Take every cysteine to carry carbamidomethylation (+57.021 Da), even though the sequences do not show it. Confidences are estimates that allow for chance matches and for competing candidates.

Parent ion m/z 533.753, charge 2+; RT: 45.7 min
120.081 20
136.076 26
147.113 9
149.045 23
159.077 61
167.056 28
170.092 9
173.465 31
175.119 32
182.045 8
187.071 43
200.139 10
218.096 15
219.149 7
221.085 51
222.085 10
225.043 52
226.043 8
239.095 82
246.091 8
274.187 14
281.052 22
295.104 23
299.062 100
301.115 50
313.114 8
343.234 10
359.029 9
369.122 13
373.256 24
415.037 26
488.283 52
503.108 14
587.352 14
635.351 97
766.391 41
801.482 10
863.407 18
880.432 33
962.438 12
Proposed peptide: DANMFDVVR
Posterior probability: 0.99
Bond coverage: 7 of 8 | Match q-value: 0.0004 | Neutral mass: 1065.491 Da | Residues the ladder does not order: D1-A2
Matched peaks: immonium F at 120.081; a2 at 159.077; y1 at 175.119; b2 at 187.071; internal-NM-CO at 218.096; internal-NM at 246.091; y2 at 274.187; b3 at 301.115; y3 at 373.256; y4 at 488.283; y5 at 635.351; y6 at 766.391; y7-NH3 at 863.407; y7 at 880.432

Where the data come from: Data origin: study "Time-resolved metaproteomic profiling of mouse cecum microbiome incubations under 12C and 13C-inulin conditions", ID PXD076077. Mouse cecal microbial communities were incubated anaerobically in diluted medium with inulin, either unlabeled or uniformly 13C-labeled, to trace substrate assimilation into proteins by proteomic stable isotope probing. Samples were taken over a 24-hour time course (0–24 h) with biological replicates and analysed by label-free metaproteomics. Proteins were cut into peptides with trypsin. Instrument: Orbitrap Fusion; fragmentation: HCD.